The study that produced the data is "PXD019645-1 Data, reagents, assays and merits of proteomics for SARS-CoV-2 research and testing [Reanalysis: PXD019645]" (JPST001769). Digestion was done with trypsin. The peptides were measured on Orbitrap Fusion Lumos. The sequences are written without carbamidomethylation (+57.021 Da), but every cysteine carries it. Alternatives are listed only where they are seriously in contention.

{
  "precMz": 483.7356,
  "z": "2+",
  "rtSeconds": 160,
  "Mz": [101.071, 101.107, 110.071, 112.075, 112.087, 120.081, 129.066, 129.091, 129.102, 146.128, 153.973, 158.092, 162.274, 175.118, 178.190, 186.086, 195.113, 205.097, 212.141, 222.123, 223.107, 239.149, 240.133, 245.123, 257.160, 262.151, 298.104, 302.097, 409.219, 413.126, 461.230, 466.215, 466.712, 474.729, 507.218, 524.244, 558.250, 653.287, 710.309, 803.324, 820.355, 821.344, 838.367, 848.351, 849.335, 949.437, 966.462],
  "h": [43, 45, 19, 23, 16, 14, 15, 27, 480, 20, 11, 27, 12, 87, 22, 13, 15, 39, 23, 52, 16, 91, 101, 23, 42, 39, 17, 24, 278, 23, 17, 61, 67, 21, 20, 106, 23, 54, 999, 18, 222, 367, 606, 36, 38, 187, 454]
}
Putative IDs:
#1 KQGEDFSR	99%
Mods: none; Formula: C40H63N13O15; Monoisotopic mass: 965.4567 Da; Mass error: -0.0 ppm; Share of listed intensity explained: 75%; Neutral mass: 965.457 Da
Peak assignments: y1 at 175.118, y2 at 262.151, y3 at 409.219, y4 at 524.244, y5 at 653.287, y6 at 710.309, y7 at 838.367, b2 at 257.160, b5 at 558.250, y1-NH3 at 158.092, y2-NH3 at 245.123, y4-NH3 at 507.218, y7-H2O at 820.355, y7-NH3 at 821.344, b2-H2O at 239.149, b2-NH3 at 240.133, a1 at 101.107, parent-H2O 2+ at 474.729, parent at 966.462, internal QG at 186.086, internal GED at 302.097, Q immonium at 101.071, R-NH3 immonium at 112.087, F immonium at 120.081